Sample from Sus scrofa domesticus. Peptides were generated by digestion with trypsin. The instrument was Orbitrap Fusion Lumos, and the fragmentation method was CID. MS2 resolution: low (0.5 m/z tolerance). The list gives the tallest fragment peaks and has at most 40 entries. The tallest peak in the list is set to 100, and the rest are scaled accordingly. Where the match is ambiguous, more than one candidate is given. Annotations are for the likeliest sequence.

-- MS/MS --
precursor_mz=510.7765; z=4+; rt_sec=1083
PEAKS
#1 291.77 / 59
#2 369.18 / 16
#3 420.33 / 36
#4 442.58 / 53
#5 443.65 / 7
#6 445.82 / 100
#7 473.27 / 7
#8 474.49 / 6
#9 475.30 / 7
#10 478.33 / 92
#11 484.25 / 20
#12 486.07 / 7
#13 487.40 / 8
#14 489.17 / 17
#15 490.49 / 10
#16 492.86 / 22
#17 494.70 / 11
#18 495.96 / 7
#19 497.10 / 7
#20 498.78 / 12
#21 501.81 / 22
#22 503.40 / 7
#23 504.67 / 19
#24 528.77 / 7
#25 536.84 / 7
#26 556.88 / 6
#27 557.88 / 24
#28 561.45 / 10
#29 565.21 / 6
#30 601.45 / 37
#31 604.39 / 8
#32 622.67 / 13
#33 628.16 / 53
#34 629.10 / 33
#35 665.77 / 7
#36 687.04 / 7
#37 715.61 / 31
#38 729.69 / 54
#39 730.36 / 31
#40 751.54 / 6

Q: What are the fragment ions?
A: 369.18 y3 +PPR, 291.77 y5++ +GR, 420.33 y8++ +AGE, 442.58 y10+++ +K(tmt)E, 561.45 y14+++, 503.40 b3 +(tmt)-ESG, 536.84 b6++ +PDK(tmt), 601.45 b7++ +E, 729.69 b10++ +AGE, 622.67 b14+++, 565.21 y5-NH3

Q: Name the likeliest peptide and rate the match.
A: {"(tmt)-ESGPDK(tmt)EAGEGRPPR": "secure"}

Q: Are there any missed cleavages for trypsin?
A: No cut occurred after K6, so the count is 1.

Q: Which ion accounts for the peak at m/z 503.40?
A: That peak, m/z 503.40, is b3: the first 3 residues (ESG), charge 1+.

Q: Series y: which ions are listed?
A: y3, y5, y8, y10 and y14.